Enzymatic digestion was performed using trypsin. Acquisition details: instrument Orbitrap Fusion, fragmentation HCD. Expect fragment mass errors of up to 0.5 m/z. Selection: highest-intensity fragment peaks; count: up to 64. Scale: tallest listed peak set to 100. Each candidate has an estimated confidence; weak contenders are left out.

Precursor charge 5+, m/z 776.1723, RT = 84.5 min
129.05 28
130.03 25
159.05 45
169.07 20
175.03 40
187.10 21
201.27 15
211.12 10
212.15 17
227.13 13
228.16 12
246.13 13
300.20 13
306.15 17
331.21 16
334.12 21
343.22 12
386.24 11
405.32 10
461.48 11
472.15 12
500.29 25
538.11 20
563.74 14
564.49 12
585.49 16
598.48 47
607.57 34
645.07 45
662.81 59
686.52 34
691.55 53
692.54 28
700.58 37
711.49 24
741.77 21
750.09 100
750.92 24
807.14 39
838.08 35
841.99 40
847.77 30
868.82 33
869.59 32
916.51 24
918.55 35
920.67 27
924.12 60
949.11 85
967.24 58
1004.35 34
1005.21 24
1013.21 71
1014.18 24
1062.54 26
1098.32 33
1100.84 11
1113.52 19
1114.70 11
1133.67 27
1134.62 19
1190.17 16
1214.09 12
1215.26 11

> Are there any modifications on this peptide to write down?
No reportable modification.

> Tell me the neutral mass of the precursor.
3875.825 Da, where the mass equals 5 times (m/z − 1.00728).

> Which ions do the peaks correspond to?
- 175.03: y1 +R
- 331.21: y2 +R
- 920.67: y15++
- 949.11: y16++ +G
- 1013.21: y17++ +Q
- 1062.54: y18++ +V
- 1098.32: y19++ +A
- 1190.17: y21++ +IA
- 563.74: b9++
- 607.57: b10++ +S
- 700.58: b11++ +W
- 750.09: b12++ +V
- 841.99: b14++ +IA
- 967.24: b25+++
- 129.05: a1
- 1133.67: y20++ or b20++
- 159.05: imm. W

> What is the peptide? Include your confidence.
RLSMHPLYQSWVIAAVQGNNEVSMWDMETGDRR
Certainty: very high
Competing matches: none found

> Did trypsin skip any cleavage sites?
Missed sites: 2, after R1 and R32.

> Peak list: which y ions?
y1, y2, y15, y16, y17, y18, y19 and y21.

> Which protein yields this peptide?
Phosphoinositide 3-kinase regulatory subunit 4 (Pik3r4, Q8VD65), residues 1189 to 1221.